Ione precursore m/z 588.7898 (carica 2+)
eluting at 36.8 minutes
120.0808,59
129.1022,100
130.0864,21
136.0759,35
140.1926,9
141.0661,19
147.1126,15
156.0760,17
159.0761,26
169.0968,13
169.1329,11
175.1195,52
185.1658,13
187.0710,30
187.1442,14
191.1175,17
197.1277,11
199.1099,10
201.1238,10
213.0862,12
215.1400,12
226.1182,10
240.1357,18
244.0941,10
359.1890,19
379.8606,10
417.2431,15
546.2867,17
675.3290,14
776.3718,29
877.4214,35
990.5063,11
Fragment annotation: 175.1195 -> y(1), 417.2431 -> y(3), 546.2867 -> y(4), 675.3290 -> y(5), 776.3718 -> y(6), 877.4214 -> y(7), 990.5063 -> y(8), 187.0710 -> b(2), 159.0761 -> a(2)
Proposed peptide: GELTTEELER
Confidence: firm
Close rivals: none found
Modified residues: none
Calculated mass: 1175.5670 Da
Precursor mass error: -1.7 ppm
Cleavages seen: 7 of 9
Termini: one end was not made by the enzyme
Order taken from the database: G1-E2, L8-E9

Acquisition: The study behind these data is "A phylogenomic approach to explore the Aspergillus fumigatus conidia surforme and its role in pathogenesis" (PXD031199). Experimental condition: material: conidial surface peptides (trypsin shaving); medium: potato dextrose agar. The protease here was trypsin. For these measurements the instrument was Q Exactive HF.